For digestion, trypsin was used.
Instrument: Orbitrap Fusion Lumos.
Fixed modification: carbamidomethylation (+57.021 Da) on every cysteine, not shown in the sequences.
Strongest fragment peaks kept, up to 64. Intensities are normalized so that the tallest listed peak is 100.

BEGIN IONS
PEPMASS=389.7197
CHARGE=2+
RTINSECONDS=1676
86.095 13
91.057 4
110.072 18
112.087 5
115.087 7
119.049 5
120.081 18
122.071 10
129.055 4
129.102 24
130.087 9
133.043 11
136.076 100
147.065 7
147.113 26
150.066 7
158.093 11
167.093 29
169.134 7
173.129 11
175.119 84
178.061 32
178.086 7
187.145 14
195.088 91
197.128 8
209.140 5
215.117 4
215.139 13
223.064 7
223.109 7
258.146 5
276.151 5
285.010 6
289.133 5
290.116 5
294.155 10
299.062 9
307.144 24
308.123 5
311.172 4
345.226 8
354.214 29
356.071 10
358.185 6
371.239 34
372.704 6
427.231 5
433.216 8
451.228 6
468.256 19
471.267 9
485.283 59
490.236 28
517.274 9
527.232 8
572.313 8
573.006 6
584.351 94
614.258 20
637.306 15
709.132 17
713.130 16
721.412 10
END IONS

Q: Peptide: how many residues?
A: The peptide has 7 residues.

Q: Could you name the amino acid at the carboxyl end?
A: Arginine [R].

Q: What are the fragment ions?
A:
- y1+ +R, 175.12
- y3+ +PV, 371.24
- y4+ +N, 485.28
- y5+ +V, 584.35
- y6+ +H, 721.41
- b2+ +GH, 195.09
- b3+ +V, 294.16
- y1-NH3+, 158.09
- y3-NH3+, 354.21
- y4-NH3+, 468.26
- b3-H2O+, 276.15
- a2+, 167.09
- internal-PV-CO, 169.13
- internal-PV, 197.13
- internal-VNP, 311.17
- immonium H, 110.07
- immonium R-NH3, 112.09

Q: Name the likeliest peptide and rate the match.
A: GHVNPVR
Probability: 0.98